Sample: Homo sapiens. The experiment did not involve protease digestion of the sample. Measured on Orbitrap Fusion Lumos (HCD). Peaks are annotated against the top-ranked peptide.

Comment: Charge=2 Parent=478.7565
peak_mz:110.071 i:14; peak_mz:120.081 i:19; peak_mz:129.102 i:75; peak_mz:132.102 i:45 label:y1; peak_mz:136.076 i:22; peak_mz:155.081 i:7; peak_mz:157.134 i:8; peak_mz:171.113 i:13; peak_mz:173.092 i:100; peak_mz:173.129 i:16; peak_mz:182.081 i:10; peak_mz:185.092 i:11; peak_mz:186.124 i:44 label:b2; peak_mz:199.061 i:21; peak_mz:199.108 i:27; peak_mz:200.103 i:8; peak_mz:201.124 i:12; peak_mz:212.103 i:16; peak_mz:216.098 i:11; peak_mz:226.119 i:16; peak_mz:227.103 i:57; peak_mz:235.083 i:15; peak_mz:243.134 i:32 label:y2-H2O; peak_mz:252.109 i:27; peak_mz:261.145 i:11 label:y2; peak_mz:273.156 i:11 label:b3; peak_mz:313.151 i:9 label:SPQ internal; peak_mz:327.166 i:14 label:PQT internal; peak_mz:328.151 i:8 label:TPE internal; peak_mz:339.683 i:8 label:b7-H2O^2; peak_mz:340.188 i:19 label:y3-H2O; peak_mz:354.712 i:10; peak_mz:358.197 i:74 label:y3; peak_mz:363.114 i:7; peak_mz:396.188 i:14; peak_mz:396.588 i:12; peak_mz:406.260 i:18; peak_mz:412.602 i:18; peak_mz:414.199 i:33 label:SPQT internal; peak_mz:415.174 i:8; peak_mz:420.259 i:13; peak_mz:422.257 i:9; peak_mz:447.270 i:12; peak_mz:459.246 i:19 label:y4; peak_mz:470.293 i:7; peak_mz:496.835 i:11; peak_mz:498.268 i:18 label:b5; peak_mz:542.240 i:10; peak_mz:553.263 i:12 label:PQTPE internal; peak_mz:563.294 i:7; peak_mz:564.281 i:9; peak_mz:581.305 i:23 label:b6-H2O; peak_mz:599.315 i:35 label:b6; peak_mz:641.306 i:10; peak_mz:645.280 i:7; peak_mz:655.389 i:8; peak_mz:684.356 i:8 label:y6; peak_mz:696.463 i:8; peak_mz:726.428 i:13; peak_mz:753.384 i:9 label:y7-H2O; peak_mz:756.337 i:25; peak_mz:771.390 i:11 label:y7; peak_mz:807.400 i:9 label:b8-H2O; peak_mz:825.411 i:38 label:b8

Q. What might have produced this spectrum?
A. GKSPQTPEL 0.99

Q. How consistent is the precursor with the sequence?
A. Calc. m/z 478.7560, error +1.0 ppm.

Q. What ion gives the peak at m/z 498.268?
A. Assignment for m/z 498.268: b5, i.e. the first 5 residues (GKSPQ), charge 1+.

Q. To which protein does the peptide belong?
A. Constitutive coactivator of PPAR-gamma-like protein 1 (FAM120A, Q9NZB2), residues 650 to 658; it is shared, with other genes numbering 1.

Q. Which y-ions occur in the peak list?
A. y1, y2, y3, y4, y6 and y7.